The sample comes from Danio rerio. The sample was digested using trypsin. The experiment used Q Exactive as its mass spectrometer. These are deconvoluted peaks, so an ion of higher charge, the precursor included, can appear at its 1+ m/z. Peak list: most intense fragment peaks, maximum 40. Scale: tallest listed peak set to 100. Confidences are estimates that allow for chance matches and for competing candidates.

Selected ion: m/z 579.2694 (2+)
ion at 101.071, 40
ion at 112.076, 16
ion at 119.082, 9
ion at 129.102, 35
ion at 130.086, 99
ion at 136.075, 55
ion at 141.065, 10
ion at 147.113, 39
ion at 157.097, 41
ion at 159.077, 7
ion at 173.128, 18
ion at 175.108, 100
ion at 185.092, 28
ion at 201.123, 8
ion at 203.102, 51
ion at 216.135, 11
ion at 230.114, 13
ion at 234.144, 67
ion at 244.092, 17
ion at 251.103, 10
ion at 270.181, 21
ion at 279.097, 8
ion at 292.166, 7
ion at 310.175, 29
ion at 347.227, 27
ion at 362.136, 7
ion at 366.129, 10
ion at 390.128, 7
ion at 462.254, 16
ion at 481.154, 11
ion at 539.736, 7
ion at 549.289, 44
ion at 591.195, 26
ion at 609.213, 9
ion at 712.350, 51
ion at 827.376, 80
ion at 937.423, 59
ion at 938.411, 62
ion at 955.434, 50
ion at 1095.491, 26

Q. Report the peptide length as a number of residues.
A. It contains 10 residues.

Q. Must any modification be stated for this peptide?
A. No, nothing to report.

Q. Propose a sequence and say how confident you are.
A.
1. TTQDYSDISK 0.99

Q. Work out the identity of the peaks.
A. 101.071 imm(Q), 129.102 y1-H2O, 130.086 y1-NH3, 136.075 imm(Y), 147.113 y1, 173.128 IS-CO internal, 175.108 a2, 185.092 b2-H2O, 201.123 IS internal, 203.102 b2, 216.135 y2-H2O, 230.114 TQ internal, 234.144 y2, 244.092 QD internal, 251.103 YS internal, 279.097 DY internal, 347.227 y3, 366.129 DYS internal, 462.254 y4, 481.154 DYSD internal, 549.289 y5, 712.350 y6, 827.376 y7, 937.423 y8-H2O, 938.411 y8-NH3, 955.434 y8

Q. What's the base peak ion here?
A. The identity of the m/z 175.108 peak is a2: the first 2 residues (TT), charge 1+, minus CO.

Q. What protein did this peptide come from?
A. Periostin (postnb, A0A0R4IS83), residues 112 to 121.

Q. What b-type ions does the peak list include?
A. b2.

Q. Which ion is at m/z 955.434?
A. m/z 955.434 corresponds to y8, i.e. the last 8 residues (QDYSDISK), charge 1+.